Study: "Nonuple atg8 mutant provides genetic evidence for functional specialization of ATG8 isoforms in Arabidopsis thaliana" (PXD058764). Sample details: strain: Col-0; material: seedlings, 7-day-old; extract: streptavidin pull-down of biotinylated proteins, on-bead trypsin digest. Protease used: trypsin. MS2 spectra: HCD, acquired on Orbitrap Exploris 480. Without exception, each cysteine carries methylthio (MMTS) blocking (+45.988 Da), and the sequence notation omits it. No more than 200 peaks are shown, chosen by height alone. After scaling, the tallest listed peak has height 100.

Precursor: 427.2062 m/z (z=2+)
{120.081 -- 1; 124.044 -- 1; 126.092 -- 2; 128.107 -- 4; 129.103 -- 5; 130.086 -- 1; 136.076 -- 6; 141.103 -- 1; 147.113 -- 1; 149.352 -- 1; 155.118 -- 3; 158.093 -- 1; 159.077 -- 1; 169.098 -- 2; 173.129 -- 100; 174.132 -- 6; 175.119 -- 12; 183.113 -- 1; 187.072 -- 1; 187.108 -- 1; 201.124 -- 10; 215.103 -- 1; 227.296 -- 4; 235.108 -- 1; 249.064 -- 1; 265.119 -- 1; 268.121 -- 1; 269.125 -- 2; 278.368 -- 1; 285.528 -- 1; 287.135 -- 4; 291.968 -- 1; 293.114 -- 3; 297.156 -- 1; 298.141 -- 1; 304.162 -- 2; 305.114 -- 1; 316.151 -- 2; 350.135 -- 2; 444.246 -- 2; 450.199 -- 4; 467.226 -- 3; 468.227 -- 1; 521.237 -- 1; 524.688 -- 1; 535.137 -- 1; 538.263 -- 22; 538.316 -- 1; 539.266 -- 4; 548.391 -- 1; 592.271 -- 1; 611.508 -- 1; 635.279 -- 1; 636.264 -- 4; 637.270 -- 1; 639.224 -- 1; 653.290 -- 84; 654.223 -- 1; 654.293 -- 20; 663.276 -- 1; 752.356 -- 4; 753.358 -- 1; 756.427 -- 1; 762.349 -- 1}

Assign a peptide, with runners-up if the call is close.
TVDAYER
How sure: almost certain, 99%

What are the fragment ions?
immonium Y at 136.076; y1-17 at 158.093; internal DA-28 at 159.077; a2 at 173.129; a2 M+1 at 174.132; y1 at 175.119; b2-18 at 183.113; internal DA at 187.072; internal VD-28 at 187.108; b2 at 201.124; internal VD at 215.103; internal AY at 235.108; internal YE-28 at 265.119; y2-17 at 287.135; internal YE at 293.114; b3-18 at 298.141; y2 at 304.162; b3 at 316.151; internal DAY at 350.135; y3-17 at 450.199; y3 at 467.226; y3 M+1 at 468.227; y4-17 at 521.237; y4 at 538.263; y4 M+1 at 539.266; y5-18 at 635.279; y5-17 at 636.264; y5-17 M+1 at 637.270; y5 at 653.290; y5 M+1 at 654.293; y6 at 752.356; y6 M+1 at 753.358

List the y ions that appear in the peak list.
y1, y2, y3, y4, y5 and y6.

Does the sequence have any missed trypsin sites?
Missed sites: 0.

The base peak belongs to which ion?
The peak at m/z 173.129 is a2: the first 2 residues (TV), charge 1+, minus CO.

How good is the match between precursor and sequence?
Expected m/z 427.2061; deviation +0.1 ppm.